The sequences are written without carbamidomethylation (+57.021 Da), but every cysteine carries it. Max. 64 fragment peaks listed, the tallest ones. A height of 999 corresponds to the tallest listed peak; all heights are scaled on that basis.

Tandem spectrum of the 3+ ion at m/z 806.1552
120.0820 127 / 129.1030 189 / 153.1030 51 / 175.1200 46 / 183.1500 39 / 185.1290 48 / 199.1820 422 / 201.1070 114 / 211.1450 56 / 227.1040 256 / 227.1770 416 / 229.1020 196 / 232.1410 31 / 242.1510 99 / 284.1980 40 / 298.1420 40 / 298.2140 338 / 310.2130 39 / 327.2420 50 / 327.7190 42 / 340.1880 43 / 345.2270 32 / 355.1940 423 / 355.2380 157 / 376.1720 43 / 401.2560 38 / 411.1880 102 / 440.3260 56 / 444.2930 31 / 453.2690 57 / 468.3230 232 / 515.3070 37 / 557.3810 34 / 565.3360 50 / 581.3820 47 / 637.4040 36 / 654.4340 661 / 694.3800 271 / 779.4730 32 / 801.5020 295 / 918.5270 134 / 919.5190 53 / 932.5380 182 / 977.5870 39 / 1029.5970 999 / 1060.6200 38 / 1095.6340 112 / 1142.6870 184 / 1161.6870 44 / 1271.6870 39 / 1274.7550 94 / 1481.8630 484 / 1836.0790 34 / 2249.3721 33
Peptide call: LIALGLPEKPLELPMFPLVLGR
Est. probability: 0.98
Molecular formula: C116H194N26O27S
Mass error: +4.6 ppm
Bond coverage: 15 of 21
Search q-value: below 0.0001
Protein match: Probable cinnamyl alcohol dehydrogenase 9 (CAD9, P42734)
Neutral mass: 2415.444 Da
Matched peaks: 175.1200 is y1, 232.1410 is y2, 345.2270 is y3, 444.2930 is y4, 557.3810 is y5, 654.4340 is y6, 327.7190 is y6 2+, 801.5020 is y7, 401.2560 is y7 2+, 932.5380 is y8, 1029.5970 is y9, 515.3070 is y9 2+, 1142.6870 is y10, 1481.8630 is y13, 1836.0790 is y16, 918.5270 is y16 2+, 1095.6340 is y20 2+, 227.1770 is b2, 298.2140 is b3, 468.3230 is b5, 1274.7550 is b12, 637.4040 is y6-NH3, 199.1820 is a2, 440.3260 is a5, 183.1500 is int(LP-CO), 185.1290 is int(IA), 201.1070 is int(PM-CO), 211.1450 is int(LP), 227.1040 is int(PE), 229.1020 is int(PM), 242.1510 is int(ALG), 284.1980 is int(LGL), 310.2130 is int(PLV), 340.1880 is int(LPE), 355.2380 is int(IALG), 376.1720 is int(PMF), 565.3360 is int(PEKPL), 694.3800 is int(PEKPLE), 120.0820 is imm F

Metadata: The origin of the sample is Arabidopsis thaliana. Sample conditions: strain: Col-0; genotype: wild type; material: seedlings (cotyledons); treatment: lincomycin; time: 6 days after sowing; extract: soluble protein fraction. Digest: trypsin. Instrument used: Q Exactive.